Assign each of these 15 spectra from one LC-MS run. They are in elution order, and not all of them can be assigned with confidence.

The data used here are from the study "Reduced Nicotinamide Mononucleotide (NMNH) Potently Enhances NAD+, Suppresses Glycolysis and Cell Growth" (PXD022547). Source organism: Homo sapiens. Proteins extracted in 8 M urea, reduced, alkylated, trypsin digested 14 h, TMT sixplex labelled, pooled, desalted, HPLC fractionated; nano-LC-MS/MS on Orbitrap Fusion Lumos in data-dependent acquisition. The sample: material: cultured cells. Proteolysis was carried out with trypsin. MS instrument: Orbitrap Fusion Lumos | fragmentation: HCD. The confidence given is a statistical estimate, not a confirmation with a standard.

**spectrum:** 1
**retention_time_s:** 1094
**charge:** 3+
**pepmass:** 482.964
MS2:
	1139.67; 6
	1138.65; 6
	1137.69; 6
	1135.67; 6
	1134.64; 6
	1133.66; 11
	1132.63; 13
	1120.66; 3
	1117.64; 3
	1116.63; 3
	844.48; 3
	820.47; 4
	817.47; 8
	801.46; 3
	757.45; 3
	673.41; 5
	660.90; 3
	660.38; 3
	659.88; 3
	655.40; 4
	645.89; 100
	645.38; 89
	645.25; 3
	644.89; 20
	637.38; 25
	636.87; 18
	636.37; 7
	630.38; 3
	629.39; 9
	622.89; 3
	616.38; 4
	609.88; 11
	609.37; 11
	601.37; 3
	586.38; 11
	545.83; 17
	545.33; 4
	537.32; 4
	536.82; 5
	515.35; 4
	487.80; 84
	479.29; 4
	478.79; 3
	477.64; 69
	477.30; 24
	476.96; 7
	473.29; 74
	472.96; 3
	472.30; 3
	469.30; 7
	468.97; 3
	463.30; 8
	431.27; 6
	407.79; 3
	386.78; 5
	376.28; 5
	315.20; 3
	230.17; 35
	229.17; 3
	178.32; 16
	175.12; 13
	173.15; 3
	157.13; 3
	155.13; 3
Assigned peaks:
* 175.12 = y1
* 487.80 = y6²⁺
* 473.29 = b2
* 586.38 = b3
* 673.41 = b4
* 801.46 = b5
* 515.35 = y2-NH3
* 629.39 = y3-NH3
* 315.20 = y3-NH3²⁺
* 757.45 = y4-NH3
* 844.48 = y5-NH3
* 478.79 = y6-H2O²⁺
* 479.29 = y6-NH3²⁺
* 476.96 = prec-H2O³⁺
* 230.17 = whole tag
Suggested sequence: K[+229.1629]DISQNK[+229.1629]R (70%)
Neutral mass: 1445.870 Da

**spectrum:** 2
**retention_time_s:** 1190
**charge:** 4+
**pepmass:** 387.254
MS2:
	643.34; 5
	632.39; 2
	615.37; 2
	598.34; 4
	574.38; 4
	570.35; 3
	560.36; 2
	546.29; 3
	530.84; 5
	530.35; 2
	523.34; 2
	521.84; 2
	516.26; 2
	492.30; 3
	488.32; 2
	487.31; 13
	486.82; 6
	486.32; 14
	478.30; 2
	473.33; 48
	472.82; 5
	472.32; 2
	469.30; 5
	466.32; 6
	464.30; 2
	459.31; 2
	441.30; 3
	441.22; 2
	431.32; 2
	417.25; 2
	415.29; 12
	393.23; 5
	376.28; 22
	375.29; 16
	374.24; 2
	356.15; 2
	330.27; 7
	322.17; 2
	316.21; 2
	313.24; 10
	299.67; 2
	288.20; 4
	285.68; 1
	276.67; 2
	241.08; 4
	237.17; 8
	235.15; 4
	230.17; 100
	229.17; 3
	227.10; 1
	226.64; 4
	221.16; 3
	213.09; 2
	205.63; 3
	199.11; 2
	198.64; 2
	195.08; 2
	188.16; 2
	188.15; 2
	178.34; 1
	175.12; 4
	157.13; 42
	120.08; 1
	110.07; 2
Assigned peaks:
* 376.28 = y1
* 473.33 = y2
* 237.17 = y2²⁺
* 574.38 = y3
* 466.32 = y4²⁺
* 530.84 = y5²⁺
* 486.32 = b2
* 615.37 = b3
* 486.82 = b4²⁺
* 521.84 = y5-H2O²⁺
* 469.30 = b2-NH3
* 235.15 = b2-NH3²⁺
* 598.34 = b3-NH3
* 299.67 = b3-NH3²⁺
* 478.30 = b4-NH3²⁺
* 330.27 = a1
* 230.17 = whole tag
Suggested sequence: K[+229.1629]QEK[+229.1629]TPK[+229.1629] (85%)
Calculated monoisotopic mass: 1544.9859 Da; Matched intensity: 55%; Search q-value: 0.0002; Neutral mass: 1544.987 Da

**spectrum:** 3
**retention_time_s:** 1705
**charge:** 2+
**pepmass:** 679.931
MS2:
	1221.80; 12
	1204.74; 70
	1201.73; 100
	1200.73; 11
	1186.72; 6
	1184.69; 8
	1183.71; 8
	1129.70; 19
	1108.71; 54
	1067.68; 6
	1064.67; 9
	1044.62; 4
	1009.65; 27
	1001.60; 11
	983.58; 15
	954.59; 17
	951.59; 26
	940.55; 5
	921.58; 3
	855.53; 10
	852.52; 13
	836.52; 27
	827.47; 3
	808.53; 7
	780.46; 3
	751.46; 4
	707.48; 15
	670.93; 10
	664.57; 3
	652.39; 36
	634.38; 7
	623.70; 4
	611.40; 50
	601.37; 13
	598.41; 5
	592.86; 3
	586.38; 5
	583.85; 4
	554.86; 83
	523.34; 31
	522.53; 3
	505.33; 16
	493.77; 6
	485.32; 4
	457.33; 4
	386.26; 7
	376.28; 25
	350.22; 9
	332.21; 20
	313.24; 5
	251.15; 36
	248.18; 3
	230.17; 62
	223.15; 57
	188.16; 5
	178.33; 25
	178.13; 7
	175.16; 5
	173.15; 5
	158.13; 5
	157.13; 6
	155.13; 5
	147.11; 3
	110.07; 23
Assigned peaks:
* 376.28 = y1
* 523.34 = y2
* 652.39 = y3
* 1009.65 = y4
* 505.33 = y4²⁺
* 1108.71 = y5
* 554.86 = y5²⁺
* 1221.80 = y6
* 611.40 = y6²⁺
* 251.15 = b2
* 350.22 = b3
* 707.48 = b4
* 836.52 = b5
* 983.58 = b6
* 634.38 = y3-H2O
* 332.21 = b3-H2O
* 223.15 = a2
* 808.53 = a5
* 670.93 = prec-H2O²⁺
* 457.33 = int(VK[+229.1629])
* 586.38 = int(VK[+229.1629]E)
* 110.07 = Imm-H
* 230.17 = whole tag
Suggested sequence: HIVK[+229.1629]EFK[+229.1629] (99%)
Calculated monoisotopic mass: 1357.8488 Da; Matched intensity: 58%; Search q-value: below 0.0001; Protein: Stress-70 protein, mitochondrial (HSPA9, P38646); Neutral mass: 1357.847 Da

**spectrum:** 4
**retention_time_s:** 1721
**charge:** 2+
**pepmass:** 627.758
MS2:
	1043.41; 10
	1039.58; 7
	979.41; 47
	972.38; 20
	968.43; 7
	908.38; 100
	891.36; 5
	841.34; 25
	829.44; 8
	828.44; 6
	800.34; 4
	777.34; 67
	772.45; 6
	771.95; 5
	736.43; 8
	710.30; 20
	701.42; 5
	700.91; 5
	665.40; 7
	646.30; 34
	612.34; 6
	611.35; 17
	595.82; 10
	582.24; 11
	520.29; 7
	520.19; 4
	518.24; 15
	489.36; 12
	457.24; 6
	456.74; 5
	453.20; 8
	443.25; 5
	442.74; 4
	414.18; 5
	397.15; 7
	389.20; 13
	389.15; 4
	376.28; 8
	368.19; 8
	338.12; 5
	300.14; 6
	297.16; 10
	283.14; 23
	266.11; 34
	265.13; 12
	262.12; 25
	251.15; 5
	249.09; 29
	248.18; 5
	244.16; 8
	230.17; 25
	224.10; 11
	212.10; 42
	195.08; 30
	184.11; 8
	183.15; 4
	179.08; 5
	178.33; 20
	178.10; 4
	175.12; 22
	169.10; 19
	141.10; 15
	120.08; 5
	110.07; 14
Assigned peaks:
* 175.12 = y1
* 453.20 = y3
* 582.24 = y4
* 710.30 = y5
* 841.34 = y6
* 972.38 = y7
* 1043.41 = y8
* 212.10 = b2
* 283.14 = b3
* 414.18 = b4
* 389.20 = y3-CH4SO
* 518.24 = y4-CH4SO
* 646.30 = y5-CH4SO
* 777.34 = y6-CH4SO
* 908.38 = y7-CH4SO
* 979.41 = y8-CH4SO
* 195.08 = b2-NH3
* 265.13 = b3-H2O
* 266.11 = b3-NH3
* 397.15 = b4-NH3
* 184.11 = a2
* 300.14 = int(PAM)
* 389.15 = int(MQE)
* 520.19 = int(MMQE)
Suggested sequence: NPAMMQEMM[+15.9949]R (50%) / NPAMMQEM[+15.9949]MR (50%)
Neutral mass: 1253.501 Da

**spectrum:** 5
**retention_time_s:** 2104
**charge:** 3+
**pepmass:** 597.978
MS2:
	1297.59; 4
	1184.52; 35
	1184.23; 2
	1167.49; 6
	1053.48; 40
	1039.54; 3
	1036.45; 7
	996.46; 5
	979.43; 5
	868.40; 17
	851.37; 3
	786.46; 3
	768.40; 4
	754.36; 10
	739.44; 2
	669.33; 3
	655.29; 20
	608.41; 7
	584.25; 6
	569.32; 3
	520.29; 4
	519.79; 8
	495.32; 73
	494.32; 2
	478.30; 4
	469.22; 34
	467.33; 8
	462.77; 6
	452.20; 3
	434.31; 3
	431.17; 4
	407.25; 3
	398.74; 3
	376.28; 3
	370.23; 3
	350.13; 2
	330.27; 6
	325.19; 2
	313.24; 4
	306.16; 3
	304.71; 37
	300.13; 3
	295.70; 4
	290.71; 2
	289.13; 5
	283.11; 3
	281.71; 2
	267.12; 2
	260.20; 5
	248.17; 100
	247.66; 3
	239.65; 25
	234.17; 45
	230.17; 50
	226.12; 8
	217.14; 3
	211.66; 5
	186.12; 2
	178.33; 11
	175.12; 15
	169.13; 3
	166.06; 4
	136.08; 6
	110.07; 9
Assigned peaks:
* 175.12 = y1
* 306.16 = y2
* 469.22 = y3
* 584.25 = y4
* 655.29 = y5
* 754.36 = y6
* 868.40 = y7
* 996.46 = y8
* 1053.48 = y9
* 1184.52 = y10
* 495.32 = b2
* 248.17 = b2²⁺
* 608.41 = b3
* 304.71 = b3²⁺
* 739.44 = b4
* 370.23 = b4²⁺
* 398.74 = b5²⁺
* 462.77 = b6²⁺
* 519.79 = b7²⁺
* 569.32 = b8²⁺
* 289.13 = y2-NH3
* 452.20 = y3-NH3
* 851.37 = y7-NH3
* 979.43 = y8-NH3
* 1036.45 = y9-NH3
* 1167.49 = y10-NH3
* 478.30 = b2-NH3
* 239.65 = b2-NH3²⁺
* 295.70 = b3-H2O²⁺
* 330.27 = a1
* 467.33 = a2
* 300.13 = int(GQN)
* 350.13 = int(ADY)
* 431.17 = int(MGQN)
* 110.07 = Imm-H
* 136.08 = Imm-Y
* 230.17 = whole tag
Suggested sequence: [+229.1629]-KHIMGQNVADYMR (85%) / K[+229.1629]HIMGQNVADYMR (10%)
Calculated monoisotopic mass: 1790.9123 Da; Matched intensity: 80%; Protein: Large ribosomal subunit protein uL18 (RPL5, P46777); Neutral mass: 1790.912 Da

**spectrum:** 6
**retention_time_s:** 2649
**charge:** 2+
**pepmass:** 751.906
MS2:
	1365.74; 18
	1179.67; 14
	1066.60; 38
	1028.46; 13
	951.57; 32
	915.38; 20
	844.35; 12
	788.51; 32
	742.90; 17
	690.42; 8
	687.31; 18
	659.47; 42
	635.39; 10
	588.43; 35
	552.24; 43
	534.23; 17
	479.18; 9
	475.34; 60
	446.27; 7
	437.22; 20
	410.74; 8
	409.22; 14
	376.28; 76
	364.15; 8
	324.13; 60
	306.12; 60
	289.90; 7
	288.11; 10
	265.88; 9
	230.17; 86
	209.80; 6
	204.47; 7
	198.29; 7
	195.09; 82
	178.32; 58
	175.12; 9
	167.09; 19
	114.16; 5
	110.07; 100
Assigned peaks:
* 376.28 = y1
* 475.34 = y2
* 588.43 = y3
* 659.47 = y4
* 788.51 = y5
* 951.57 = y6
* 1066.60 = y7
* 1179.67 = y8
* 1365.74 = y10
* 195.09 = b2
* 324.13 = b3
* 437.22 = b4
* 552.24 = b5
* 844.35 = b7
* 915.38 = b8
* 1028.46 = b9
* 306.12 = b3-H2O
* 534.23 = b5-H2O
* 167.09 = a2
* 409.22 = a4
* 742.90 = prec-H2O²⁺
* 364.15 = int(YEA)
* 479.18 = int(DYEA)
* 110.07 = Imm-H
* 230.17 = whole tag
Suggested sequence: HGEIDYEAIVK[+229.1629] (99%)
Calculated monoisotopic mass: 1501.7979 Da; Matched intensity: 85%; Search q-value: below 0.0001; Protein: 26S proteasome regulatory subunit 10B (PSMC6, P62333); Neutral mass: 1501.797 Da

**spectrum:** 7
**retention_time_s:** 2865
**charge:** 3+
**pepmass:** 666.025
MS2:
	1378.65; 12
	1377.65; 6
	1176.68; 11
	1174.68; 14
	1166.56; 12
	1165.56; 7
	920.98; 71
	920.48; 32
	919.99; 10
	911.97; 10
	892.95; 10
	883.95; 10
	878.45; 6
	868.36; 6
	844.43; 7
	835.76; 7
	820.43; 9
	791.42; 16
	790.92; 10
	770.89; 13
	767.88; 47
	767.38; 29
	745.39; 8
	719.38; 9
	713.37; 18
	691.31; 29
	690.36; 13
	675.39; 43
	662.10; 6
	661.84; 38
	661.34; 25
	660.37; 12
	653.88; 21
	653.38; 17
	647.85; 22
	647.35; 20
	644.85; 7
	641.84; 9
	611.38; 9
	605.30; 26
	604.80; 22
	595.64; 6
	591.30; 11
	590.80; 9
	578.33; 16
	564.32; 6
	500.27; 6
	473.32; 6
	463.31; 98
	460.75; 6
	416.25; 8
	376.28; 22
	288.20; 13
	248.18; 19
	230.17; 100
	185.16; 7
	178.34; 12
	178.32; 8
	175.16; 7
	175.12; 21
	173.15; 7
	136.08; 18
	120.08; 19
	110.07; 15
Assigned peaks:
* 376.28 = y1
* 463.31 = y2
* 675.39 = y4
* 653.38 = y7²⁺
* 790.92 = y9²⁺
* 416.25 = b1
* 691.31 = b3
* 604.80 = b5²⁺
* 661.34 = b6²⁺
* 767.38 = b8²⁺
* 230.17 = whole tag
* 605.30 = b5²⁺ isotope
* 653.88 = y7²⁺ isotope
* 661.84 = b6²⁺ isotope
* 767.88 = b8²⁺ isotope
* 791.42 = y9²⁺ isotope
Suggested sequence: [+229.1629]-WC[+57.0215]DC[+57.0215]K[+229.1629]LPN[+0.9840]SK[+229.1629] (99%)
Calculated monoisotopic mass: 1995.0526 Da; Matched intensity: 48%; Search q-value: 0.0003; Protein: TAR DNA-binding protein 43 (TARDBP, Q13148); Neutral mass: 1995.053 Da

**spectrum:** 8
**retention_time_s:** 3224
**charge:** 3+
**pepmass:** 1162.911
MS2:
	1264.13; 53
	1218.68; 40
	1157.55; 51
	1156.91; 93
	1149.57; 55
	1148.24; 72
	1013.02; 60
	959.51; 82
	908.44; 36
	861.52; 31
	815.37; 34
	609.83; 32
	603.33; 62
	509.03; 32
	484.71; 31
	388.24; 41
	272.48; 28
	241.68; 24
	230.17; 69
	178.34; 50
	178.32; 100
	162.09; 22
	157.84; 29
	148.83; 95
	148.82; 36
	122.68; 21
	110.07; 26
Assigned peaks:
* 609.83 = y8²⁺
* 1013.02 = y15²⁺
* 1264.13 = y20²⁺
* 388.24 = b2
* 603.33 = b4
* 959.51 = b7
* 1156.91 = prec-NH3³⁺
* 110.07 = Imm-H
* 230.17 = whole tag
Suggested sequence: [+229.1629]-ASTNIQDTEGNTPLHLAC[+57.0215]DEERVEEAK[+229.1629] selected as M+1 (60%)
Neutral mass: 3485.711 Da (M+1 peak)

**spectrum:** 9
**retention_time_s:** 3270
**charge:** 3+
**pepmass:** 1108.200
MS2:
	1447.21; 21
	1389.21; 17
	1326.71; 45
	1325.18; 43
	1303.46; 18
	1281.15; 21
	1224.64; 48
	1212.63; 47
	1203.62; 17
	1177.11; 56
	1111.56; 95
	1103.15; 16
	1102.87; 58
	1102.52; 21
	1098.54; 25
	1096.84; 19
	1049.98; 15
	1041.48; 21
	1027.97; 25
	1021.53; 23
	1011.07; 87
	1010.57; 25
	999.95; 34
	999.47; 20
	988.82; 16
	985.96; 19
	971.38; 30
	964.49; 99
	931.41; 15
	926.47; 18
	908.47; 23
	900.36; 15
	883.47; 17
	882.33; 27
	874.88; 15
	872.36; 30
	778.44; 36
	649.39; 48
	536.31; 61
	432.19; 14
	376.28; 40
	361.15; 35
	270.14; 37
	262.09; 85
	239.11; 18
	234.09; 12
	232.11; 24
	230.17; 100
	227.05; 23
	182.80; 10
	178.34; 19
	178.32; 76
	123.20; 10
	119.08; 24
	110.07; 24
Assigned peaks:
* 376.28 = y1
* 536.31 = y2
* 649.39 = y3
* 778.44 = y4
* 262.09 = b2
* 361.15 = b3
* 432.19 = b4
* 900.36 = b8
* 971.38 = b9
* 1203.62 = y17-NH3²⁺
* 882.33 = b8-H2O
* 234.09 = a2
* 872.36 = a8
* 1102.52 = prec-NH3³⁺
* 110.07 = Imm-H
* 230.17 = whole tag
Suggested sequence: TC[+57.0215]VADESHAGC[+57.0215]EK[+229.1629]SLHTLFGDELC[+57.0215]K[+229.1629] (90%)
Calculated monoisotopic mass: 3321.5834 Da; Matched intensity: 32%; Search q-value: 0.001; Protein: Albumin (ALB, P02769); Neutral mass: 3321.578 Da

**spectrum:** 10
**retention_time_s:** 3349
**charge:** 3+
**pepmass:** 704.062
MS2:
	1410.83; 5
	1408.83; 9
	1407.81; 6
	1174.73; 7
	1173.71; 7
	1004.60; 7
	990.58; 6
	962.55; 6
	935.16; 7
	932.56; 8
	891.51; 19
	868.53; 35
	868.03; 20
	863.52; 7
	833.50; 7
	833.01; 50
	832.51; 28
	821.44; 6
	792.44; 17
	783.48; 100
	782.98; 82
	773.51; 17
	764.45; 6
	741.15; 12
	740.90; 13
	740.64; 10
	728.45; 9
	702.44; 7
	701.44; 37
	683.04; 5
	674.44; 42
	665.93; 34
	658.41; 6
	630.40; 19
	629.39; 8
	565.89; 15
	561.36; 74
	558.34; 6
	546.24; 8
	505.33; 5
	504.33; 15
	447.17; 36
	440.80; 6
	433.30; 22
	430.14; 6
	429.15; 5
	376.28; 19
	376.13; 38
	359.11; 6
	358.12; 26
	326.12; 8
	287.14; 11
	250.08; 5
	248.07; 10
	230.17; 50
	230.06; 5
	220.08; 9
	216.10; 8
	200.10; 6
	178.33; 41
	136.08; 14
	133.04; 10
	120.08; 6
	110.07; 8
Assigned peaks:
* 376.28 = y1
* 433.30 = y2
* 504.33 = y3
* 561.36 = y4
* 674.44 = y5
* 773.51 = y6
* 565.89 = y7²⁺
* 630.40 = y8²⁺
* 665.93 = y9²⁺
* 701.44 = y10²⁺
* 782.98 = y11²⁺
* 832.51 = y12²⁺
* 868.03 = y13²⁺
* 248.07 = b2
* 376.13 = b3
* 447.17 = b4
* 546.24 = b5
* 230.06 = b2-H2O
* 358.12 = b3-H2O
* 429.15 = b4-H2O
* 430.14 = b4-NH3
* 133.04 = a1
* 220.08 = a2
* 200.10 = int(QA)
* 216.10 = int(SQ)
* 287.14 = int(SQA)
* 558.34 = int(AEK[+229.1629])
* 136.08 = Imm-Y
* 230.17 = whole tag
* 783.48 = y11²⁺ isotope
* 833.01 = y12²⁺ isotope
* 868.53 = y13²⁺ isotope
Suggested sequence: C[+57.0215]SQAVYAAEK[+229.1629]VIGAGK[+229.1629] (99%)
Calculated monoisotopic mass: 2109.1658 Da; Matched intensity: 75%; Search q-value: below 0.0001; Protein: Cysteine and glycine-rich protein 1 (CSRP1, P21291); Neutral mass: 2109.164 Da

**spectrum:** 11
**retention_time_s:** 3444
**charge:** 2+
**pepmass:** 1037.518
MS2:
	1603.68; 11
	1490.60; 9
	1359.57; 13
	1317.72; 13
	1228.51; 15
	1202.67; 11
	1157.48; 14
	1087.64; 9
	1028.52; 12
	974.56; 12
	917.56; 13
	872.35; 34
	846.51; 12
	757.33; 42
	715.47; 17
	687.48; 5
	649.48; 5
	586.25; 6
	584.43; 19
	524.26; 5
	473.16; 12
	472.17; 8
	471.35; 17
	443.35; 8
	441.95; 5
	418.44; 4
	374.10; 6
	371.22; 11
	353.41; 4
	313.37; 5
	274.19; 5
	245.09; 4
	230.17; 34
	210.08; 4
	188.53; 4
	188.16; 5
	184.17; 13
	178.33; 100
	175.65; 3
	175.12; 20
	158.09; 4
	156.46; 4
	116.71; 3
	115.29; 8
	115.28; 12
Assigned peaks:
* 175.12 = y1
* 757.33 = y6
* 872.35 = y7
* 1157.48 = y10
* 1228.51 = y11
* 1359.57 = y12
* 1490.60 = y13
* 1603.68 = y14
* 471.35 = b2
* 584.43 = b3
* 715.47 = b4
* 846.51 = b5
* 917.56 = b6
* 974.56 = b7
* 1087.64 = b8
* 1202.67 = b9
* 1317.72 = b10
* 158.09 = y1-NH3
* 443.35 = a2
* 687.48 = a4
* 1028.52 = prec-H2O²⁺
* 230.17 = whole tag
Suggested sequence: K[+229.1629]LLMMAGIDDC[+57.0215]YTSAR (98%)
Calculated monoisotopic mass: 2073.0260 Da; Matched intensity: 60%; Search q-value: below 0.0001; Protein: Small ribosomal subunit protein uS5 (RPS2, P15880); Neutral mass: 2073.021 Da

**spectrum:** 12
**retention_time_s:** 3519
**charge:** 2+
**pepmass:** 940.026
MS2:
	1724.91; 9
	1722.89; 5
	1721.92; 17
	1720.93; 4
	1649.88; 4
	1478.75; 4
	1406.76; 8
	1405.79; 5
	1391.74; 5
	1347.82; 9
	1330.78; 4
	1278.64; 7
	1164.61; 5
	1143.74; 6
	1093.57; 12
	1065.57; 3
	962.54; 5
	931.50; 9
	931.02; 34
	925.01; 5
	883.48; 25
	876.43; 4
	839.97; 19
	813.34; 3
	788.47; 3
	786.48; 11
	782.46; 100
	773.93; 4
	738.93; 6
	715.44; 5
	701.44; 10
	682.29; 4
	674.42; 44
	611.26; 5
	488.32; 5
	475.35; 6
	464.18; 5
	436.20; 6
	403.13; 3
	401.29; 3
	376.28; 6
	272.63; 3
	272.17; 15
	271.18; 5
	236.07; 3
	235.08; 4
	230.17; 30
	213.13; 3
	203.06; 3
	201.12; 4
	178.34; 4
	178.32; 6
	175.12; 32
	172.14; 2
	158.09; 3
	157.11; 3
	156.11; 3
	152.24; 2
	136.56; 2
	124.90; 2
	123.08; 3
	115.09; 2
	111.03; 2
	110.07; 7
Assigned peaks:
* 175.12 = y1
* 401.29 = y3
* 488.32 = y4
* 715.44 = y6
* 786.48 = y7
* 1143.74 = y8
* 1347.82 = y10
* 674.42 = y10²⁺
* 738.93 = y11²⁺
* 782.46 = y12²⁺
* 839.97 = y13²⁺
* 883.48 = y14²⁺
* 201.12 = b2
* 1093.57 = b8
* 1164.61 = b9
* 1278.64 = b10
* 1391.74 = b11
* 1478.75 = b12
* 157.11 = y1-H2O
* 158.09 = y1-NH3
* 271.18 = y2-NH3
* 1330.78 = y10-NH3
* 773.93 = y12-NH3²⁺
* 931.02 = prec-H2O²⁺
* 931.50 = prec-NH3²⁺
* 203.06 = int(SD)
* 230.17 = whole tag
Suggested sequence: ISDSEGFK[+229.1629]ANLSLLR (99%)
Calculated monoisotopic mass: 1878.0414 Da; Matched intensity: 69%; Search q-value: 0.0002; Protein: Splicing factor, proline- and glutamine-rich (SFPQ, P23246); Neutral mass: 1878.037 Da

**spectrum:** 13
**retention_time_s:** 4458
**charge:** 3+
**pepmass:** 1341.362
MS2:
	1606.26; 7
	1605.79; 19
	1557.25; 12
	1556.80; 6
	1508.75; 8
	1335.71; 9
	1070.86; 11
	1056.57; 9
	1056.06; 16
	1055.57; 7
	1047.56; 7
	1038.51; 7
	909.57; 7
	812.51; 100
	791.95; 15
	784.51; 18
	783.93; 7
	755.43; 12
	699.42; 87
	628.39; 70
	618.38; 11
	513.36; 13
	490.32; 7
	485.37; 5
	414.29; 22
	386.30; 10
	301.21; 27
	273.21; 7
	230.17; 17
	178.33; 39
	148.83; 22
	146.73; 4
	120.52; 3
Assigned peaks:
* 490.32 = y2
* 618.38 = y3
* 755.43 = y4
* 791.95 = y8²⁺
* 1055.57 = y13²⁺
* 301.21 = b1
* 414.29 = b2
* 513.36 = b3
* 628.39 = b4
* 699.42 = b5
* 812.51 = b6
* 273.21 = a1
* 386.30 = a2
* 784.51 = a6
* 230.17 = whole tag
Suggested sequence: [+229.1629]-AIVDALPPPC[+57.0215]ESAC[+57.0215]TVPTDVDK[+229.1629]WFHHQK[+229.1629]N selected as M+2 (90%)
Calculated monoisotopic mass: 4019.0642 Da; Matched intensity: 68%; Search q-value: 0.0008; Protein: Inorganic pyrophosphatase (PPA1, Q15181); Neutral mass: 4021.064 Da (M+2 peak)

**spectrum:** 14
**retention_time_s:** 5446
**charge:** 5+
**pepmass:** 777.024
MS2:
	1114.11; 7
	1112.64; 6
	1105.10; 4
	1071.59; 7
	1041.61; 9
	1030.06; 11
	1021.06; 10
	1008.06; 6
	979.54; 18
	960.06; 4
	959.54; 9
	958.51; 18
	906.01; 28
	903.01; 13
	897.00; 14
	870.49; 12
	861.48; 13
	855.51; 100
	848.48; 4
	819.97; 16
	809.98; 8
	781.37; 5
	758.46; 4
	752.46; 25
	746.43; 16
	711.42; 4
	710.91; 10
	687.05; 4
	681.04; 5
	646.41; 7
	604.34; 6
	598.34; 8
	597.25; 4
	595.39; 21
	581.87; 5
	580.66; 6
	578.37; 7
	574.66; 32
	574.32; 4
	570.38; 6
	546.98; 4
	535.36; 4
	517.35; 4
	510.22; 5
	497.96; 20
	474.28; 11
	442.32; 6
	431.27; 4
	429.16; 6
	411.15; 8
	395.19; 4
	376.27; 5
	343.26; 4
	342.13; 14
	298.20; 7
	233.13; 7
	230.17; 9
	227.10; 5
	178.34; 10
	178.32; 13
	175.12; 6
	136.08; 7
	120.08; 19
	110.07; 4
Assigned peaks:
* 175.12 = y1
* 595.39 = y5
* 298.20 = y5²⁺
* 758.46 = y6
* 855.51 = y7
* 1041.61 = y9
* 1112.64 = y10
* 343.26 = b1
* 442.32 = b2
* 517.35 = b5²⁺
* 581.87 = b6²⁺
* 431.27 = b7³⁺
* 710.91 = b8²⁺
* 474.28 = b8³⁺
* 746.43 = b9²⁺
* 497.96 = b9³⁺
* 819.97 = b10²⁺
* 546.98 = b10³⁺
* 870.49 = b11²⁺
* 580.66 = b11³⁺
* 906.01 = b12²⁺
* 604.34 = b12³⁺
* 979.54 = b13²⁺
* 1030.06 = b14²⁺
* 687.05 = b14³⁺
* 1114.11 = b16²⁺
* 578.37 = y5-NH3
* 861.48 = b11-H2O²⁺
* 897.00 = b12-H2O²⁺
* 1021.06 = b14-H2O²⁺
* 1105.10 = b16-H2O²⁺
* 227.10 = int(PE)
* 342.13 = int(PED)
* 395.19 = int(PAPE)
* 429.16 = int(PEDS)
* 510.22 = int(PAPED)
* 597.25 = int(PAPEDS)
* 110.07 = Imm-H
* 120.08 = Imm-F
* 136.08 = Imm-Y
* 230.17 = whole tag
Suggested sequence: [+229.1629]-LVPK[+229.1629]HEEEAFTAFTPAPEDSLASVPYPPLLR selected as M+1 (99%)
Calculated monoisotopic mass: 3879.0864 Da; Matched intensity: 69%; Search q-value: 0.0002; Protein: Small ribosomal subunit protein mS34 (MRPS34, P82930); Neutral mass: 3880.084 Da (M+1 peak)

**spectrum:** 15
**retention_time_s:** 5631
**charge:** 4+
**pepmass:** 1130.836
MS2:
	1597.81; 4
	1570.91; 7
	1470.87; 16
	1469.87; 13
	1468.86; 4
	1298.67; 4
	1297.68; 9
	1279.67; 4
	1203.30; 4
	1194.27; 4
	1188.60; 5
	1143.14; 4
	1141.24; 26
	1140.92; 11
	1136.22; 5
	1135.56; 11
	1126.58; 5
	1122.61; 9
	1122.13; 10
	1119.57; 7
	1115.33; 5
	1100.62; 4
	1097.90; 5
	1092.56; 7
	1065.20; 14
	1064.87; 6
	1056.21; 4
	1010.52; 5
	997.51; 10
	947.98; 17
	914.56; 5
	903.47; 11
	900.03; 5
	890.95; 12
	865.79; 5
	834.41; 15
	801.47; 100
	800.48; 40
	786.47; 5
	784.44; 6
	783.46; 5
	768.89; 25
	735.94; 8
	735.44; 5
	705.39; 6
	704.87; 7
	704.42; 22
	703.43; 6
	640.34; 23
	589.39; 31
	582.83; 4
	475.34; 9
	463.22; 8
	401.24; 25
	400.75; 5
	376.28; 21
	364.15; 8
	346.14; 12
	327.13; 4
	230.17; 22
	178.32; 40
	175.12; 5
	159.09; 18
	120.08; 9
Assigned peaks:
* 376.28 = y1
* 475.34 = y2
* 589.39 = y3
* 704.42 = y4
* 801.47 = y5
* 401.24 = y5²⁺
* 914.56 = y6
* 1100.62 = y7
* 582.83 = b6²⁺
* 1279.67 = b7
* 640.34 = b7²⁺
* 704.87 = b8²⁺
* 768.89 = b9²⁺
* 834.41 = b10²⁺
* 890.95 = b11²⁺
* 947.98 = b12²⁺
* 997.51 = b13²⁺
* 784.44 = y5-NH3
* 327.13 = int(PN[+0.9840]N)
* 120.08 = Imm-F
* 159.09 = Imm-W
* 230.17 = whole tag
Suggested sequence: [+229.1629]-MSMK[+229.1629]EVDEQMLNVQNK[+229.1629]NSSYFVEWIPN[+0.9840]NVK[+229.1629] selected as M+1 (85%)
Calculated monoisotopic mass: 4518.3409 Da; Matched intensity: 51%; Neutral mass: 4519.315 Da (M+1 peak)